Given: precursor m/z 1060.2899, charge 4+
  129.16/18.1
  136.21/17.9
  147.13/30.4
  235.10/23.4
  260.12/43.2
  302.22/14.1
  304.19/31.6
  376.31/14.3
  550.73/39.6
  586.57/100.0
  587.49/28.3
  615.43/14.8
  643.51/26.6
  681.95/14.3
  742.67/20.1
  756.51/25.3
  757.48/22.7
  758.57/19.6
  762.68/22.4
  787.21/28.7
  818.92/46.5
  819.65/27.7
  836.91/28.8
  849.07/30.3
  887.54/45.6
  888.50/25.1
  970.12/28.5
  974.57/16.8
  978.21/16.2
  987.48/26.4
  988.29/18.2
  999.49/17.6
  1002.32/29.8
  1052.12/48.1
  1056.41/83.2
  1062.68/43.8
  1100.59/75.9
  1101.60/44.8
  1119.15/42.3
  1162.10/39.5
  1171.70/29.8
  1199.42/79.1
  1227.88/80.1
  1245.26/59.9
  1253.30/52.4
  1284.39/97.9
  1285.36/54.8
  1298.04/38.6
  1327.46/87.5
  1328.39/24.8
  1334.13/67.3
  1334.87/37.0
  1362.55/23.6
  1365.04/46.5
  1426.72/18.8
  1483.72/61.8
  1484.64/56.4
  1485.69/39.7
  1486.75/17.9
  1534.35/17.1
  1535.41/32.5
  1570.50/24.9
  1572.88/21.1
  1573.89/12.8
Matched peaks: y1 at 147.13 | y2 at 260.12 | y9 at 1100.59 | y10 at 1171.70 | y10²⁺ at 586.57 | y14 at 1572.88 | y14²⁺ at 787.21 | y27³⁺ at 999.49 | y30³⁺ at 1119.15 | y33³⁺ at 1245.26 | b2 at 235.10 | b6 at 643.51 | b7 at 756.51 | b22²⁺ at 1227.88 | b22³⁺ at 818.92 | b23²⁺ at 1284.39 | b24²⁺ at 1334.13 | b25²⁺ at 1362.55 | b26²⁺ at 1426.72 | b28²⁺ at 1534.35 | b37³⁺ at 1365.04 | y1-H2O at 129.16 | b17²⁺ or y18²⁺ at 978.21 | b21²⁺ or y32³⁺ at 1199.42 | Y immonium at 136.21 | y9 isotope at 1101.60 | y14 isotope at 1573.89
Putative peptide: AYLSAHLKETEQDRPSQNNTIGLVGQTDAPEVTREELK, 99%
Theoretical neutral mass: 4237.1251 Da
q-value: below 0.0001
From protein: Integrator complex subunit 2 (INTS2, Q9H0H0)
Organism: Homo sapiens
Neutral mass: 4237.130 Da
Stretches of unproven order: A1-Y2, L3-A5, E9-E11, Q12-G22, T27-D28, P30-E36

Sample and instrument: This sample is of Homo sapiens origin. Recorded for this sample: strain: HEK; material: cell lysate; extract: GFP-Trap immunoprecipitation, on-bead trypsin/LysC digest; time: 2 days after transfection. Protease used: trypsin. MS instrument: Orbitrap Fusion | fragmentation: HCD. MS2 resolution: low (0.5 m/z tolerance).